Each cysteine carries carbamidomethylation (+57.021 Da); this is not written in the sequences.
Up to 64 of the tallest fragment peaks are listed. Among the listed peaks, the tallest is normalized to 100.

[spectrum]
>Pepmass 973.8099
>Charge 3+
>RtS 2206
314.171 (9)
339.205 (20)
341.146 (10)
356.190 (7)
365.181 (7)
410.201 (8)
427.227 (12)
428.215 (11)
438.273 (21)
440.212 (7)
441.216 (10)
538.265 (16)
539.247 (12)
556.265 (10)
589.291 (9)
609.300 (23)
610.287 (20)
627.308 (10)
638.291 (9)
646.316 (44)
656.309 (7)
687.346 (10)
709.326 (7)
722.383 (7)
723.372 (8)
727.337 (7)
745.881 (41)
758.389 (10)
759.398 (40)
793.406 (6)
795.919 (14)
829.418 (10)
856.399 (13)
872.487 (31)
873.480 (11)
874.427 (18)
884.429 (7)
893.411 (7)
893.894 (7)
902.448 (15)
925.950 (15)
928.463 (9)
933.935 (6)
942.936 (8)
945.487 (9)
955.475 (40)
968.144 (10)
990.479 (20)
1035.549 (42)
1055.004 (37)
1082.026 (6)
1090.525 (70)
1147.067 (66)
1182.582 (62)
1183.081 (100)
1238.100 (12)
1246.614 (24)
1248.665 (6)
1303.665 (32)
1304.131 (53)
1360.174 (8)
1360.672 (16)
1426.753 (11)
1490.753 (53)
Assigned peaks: b3+ = 314.171 | b4-H2O+ = 410.201 | int ALNQ = 427.227 | b4+ = 428.215 | b5-H2O+ = 538.265 | b5-NH3+ = 539.247 | b5+ = 556.265 | y5+ = 589.291 | b6-H2O+ = 609.300 | b6-NH3+ = 610.287 | b6+ = 627.308 | y6+ = 646.316 | b7-H2O+ = 722.383 | b7-NH3+ = 723.372 | y7+ = 759.398 | y14++ = 795.919 | y8+ = 872.487 | b16++ = 893.411 | y16++ = 925.950 | b17-H2O++ = 933.935 | b17++ = 942.936 | p-NH3+++ = 968.144 | y17++ = 990.479 | y9+ = 1035.549 | y18++ = 1055.004 | y19-NH3++ = 1082.026 | y19++ = 1090.525 | y20++ = 1147.067 | y21++ = 1182.582 | y21++ M+1 = 1183.081 | y22-NH3++ = 1238.100 | y22++ = 1246.614 | y11+ = 1248.665 | y24++ = 1360.174 | y24++ M+1 = 1360.672
Interpretation: EALNQALAEEMERDANVYLIGEEVGR, 0.99
Elemental formula: C123H199N35O45S
Precursor error: -0.0 ppm
Matched intensity: 63%
Measured neutral mass: 2918.408 Da
Stretches of unproven order: E1-A2, M11-E12, R13-A15, E22-R26

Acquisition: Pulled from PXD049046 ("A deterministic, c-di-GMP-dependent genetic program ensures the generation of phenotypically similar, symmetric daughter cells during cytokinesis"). Sample: Myxococcus xanthus. Conditions of this sample: material: cells; treatment: biotin 100 µM and cephalexin 35 µg/ml; time: 4 h; medium: 1% CTT liquid medium; extract: streptavidin enrichment of biotinylated proteins, on-bead tryptic digest. The digest was prepared with trypsin. The instrument in this experiment was Orbitrap Exploris 480; ions were fragmented by HCD.